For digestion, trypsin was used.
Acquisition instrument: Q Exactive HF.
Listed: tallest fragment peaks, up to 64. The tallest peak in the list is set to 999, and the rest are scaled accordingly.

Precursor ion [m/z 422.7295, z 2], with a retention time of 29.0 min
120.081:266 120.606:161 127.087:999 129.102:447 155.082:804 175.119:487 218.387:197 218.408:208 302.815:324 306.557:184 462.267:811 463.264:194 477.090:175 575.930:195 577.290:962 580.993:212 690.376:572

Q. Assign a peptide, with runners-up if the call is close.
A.
  GPIDSSIR (prob. 99%)

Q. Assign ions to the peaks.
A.
127.087  a2
577.290  y5
462.267  y4
155.082  b2
690.376  y6
175.119  y1

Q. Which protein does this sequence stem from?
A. FAD-linked oxidoreductase fmqD (fmqD, Q4WLW6, Aspergillus fumigatus), residues 320 to 327.

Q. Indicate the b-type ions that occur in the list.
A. b2.

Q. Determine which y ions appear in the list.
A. y1, y4, y5 and y6.